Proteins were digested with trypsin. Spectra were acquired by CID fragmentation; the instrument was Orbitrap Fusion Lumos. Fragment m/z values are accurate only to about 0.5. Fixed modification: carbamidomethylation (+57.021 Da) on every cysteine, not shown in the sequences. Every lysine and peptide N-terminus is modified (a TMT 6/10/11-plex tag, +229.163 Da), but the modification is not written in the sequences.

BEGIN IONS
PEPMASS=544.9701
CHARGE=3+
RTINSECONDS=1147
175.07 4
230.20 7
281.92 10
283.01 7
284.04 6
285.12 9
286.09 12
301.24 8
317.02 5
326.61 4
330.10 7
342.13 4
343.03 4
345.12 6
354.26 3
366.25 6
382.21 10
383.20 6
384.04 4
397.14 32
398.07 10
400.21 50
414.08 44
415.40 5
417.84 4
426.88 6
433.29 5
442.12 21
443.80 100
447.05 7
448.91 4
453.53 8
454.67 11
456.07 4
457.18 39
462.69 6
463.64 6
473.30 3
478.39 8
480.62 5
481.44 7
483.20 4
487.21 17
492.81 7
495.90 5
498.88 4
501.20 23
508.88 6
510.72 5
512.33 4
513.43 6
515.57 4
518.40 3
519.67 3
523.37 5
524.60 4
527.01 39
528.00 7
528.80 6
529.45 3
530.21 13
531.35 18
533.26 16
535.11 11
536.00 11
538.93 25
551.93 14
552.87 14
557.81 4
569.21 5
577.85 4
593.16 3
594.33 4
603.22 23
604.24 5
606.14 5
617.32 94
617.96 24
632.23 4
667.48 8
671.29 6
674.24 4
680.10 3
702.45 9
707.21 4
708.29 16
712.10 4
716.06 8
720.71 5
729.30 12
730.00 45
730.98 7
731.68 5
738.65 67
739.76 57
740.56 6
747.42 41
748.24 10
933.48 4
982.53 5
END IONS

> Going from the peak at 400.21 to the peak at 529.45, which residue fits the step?
Taking the difference yields 129.24, in agreement with glutamate (E), residue mass 129.04.

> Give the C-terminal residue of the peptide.
R = arginine.

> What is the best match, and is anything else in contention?
ATETDKEPQR - 0.99

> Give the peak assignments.
y5(2+) 443.80
b7(2+) 617.32
y3 400.21
b9(2+) 730.00
b5 747.42
y6(2+) 501.20
b3 531.35
y7(2+) 551.93
y2-NH3 286.09
b5 M+1 748.24
y3-H2O 382.21
y2-H2O 285.12
b1 301.24
b4 632.23
y1 175.07
y4 529.45